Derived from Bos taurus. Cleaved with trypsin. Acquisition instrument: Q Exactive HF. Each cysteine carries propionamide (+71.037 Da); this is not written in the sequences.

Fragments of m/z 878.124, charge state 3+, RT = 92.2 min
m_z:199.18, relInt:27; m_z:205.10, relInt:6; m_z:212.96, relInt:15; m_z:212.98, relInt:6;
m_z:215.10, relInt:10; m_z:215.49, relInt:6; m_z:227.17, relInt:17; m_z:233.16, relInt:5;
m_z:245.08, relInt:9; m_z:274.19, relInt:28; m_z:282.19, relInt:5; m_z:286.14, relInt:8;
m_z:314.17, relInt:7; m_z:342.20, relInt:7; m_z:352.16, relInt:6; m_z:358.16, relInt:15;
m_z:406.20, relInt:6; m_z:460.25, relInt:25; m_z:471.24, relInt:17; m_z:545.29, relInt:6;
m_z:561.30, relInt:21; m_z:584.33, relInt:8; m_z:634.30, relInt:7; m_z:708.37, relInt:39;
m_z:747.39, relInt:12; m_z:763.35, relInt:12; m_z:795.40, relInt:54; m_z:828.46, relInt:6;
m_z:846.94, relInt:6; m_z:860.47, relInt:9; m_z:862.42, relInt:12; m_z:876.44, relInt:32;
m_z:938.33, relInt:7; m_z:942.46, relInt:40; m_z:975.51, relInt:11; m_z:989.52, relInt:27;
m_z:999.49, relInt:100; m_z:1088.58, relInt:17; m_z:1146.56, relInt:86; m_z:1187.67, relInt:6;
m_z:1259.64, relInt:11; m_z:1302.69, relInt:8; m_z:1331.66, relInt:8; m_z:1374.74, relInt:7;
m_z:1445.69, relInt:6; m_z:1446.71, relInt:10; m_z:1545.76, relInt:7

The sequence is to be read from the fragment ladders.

Precursor record: m/z 878.124 | charge 3+ | neutral mass 2631.350 Da.

y series, read from the C-terminus, beginning at water plus a proton (19.018):
y2 274.19: +255.17 = possibly R + V (order not shown)
y? 460.25: +186.06 = possibly W, or A + D, or E + G (order not shown)
y? 561.30: +101.05 = T
y? 708.37: +147.07 = F
y? 795.40: +87.03 = S
y? 942.46: +147.06 = F
y? 999.49: +57.03 = G
y? 1146.56: +147.07 = F
y? 1259.64: +113.08 = L/I
y? 1445.69: +186.05 = possibly A + D, or E + G (order not shown)
Mass difference, last y ion to MH+: 1186.67 = an unassigned stretch

Reading from the N-terminal end, the b series starts at a proton (1.007):
b2 227.17: +226.16 = perhaps L/I + L/I
b3 342.20: +115.03 = D
b4 471.24: +129.04 = E
b5 584.33: +113.09 = L/I
b6 747.39: +163.06 = Y
b7 876.44: +129.05 = E
b8 989.52: +113.08 = L/I
b9 1088.58: +99.06 = V
b10 1187.67: +99.09 = V
b11 1302.69: +115.02 = D

The complement of y 1259.64 lies 71.03 from b 1302.69: A

Together the steps give [gap 226.16]DELYELVVDALFGFSFT[gap 186.06][gap 255.17], with each open stretch written as its mass. L = Leu or Ile.

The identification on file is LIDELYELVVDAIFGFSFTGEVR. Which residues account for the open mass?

Gap 226.16 -> LI (226.168)
Gap 186.06 -> GE (186.064)
Gap 255.17 -> VR (255.170)
Whole peptide: calculated 2631.347 Da, measured 2631.350.

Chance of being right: 99%
Marked peaks: {"a2": 199.18, "int FG": 205.10, "int VD": 215.10, "b2": 227.17, "int DE": 245.08, "y2": 274.19, "int VDA": 286.14, "int VVD": 314.17, "b3": 342.20, "int IDE": 358.16, "int ELY": 406.20, "y4": 460.25, "b4": 471.24, "y5": 561.30, "b5": 584.33, "y6": 708.37, "b6": 747.39, "y7": 795.40, "b7": 876.44, "y8": 942.46, "b8": 989.52, "y9": 999.49, "b9": 1088.58, "y10": 1146.56, "b10": 1187.67, "y11": 1259.64, "b11": 1302.69, "y13": 1445.69}